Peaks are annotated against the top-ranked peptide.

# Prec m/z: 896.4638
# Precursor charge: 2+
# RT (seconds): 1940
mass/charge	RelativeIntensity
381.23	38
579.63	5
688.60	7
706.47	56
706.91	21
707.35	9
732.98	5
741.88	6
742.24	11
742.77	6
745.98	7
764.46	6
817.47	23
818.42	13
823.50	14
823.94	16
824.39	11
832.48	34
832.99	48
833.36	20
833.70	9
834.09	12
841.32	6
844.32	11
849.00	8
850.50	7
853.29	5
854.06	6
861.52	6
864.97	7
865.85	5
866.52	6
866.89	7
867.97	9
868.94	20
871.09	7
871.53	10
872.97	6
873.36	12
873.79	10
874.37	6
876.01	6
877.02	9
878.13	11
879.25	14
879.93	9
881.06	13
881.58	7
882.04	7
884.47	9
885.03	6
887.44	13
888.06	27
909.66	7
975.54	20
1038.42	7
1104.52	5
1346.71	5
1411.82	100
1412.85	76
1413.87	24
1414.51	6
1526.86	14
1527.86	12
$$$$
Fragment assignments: 817.47 is y6+ | 1104.52 is y9+ | 1411.82 is y12+ | 706.47 is y12++ | 1526.86 is y13+ | 832.48 is y14++ | 381.23 is b3+ | 688.60 is b6+ | 975.54 is b9+ | 823.50 is b14++ or y14-H2O++ | 887.44 is parent-H2O++ | 818.42 is y6+ M+1 | 1412.85 is y12+ M+1 | 1527.86 is y13+ M+1
Proposed peptide: KHDPPLSSIPC(cam)LHYK, 99%
Formula: C81H126N22O22S | Theoretical neutral mass: 1790.9138 Da | Precursor error: -0.4 ppm | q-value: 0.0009 | Protein: Microprocessor complex subunit DGCR8 (DGCR8, Q8WYQ5) | Taxon: Homo sapiens | Measured neutral mass: 1790.913 Da

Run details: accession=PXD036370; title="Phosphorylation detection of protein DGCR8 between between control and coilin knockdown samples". Taxonomy: Homo sapiens. Proteolysis was carried out with trypsin. The instrument was Orbitrap Fusion, and the fragmentation method was CID. Fragment tolerance: 0.5 m/z.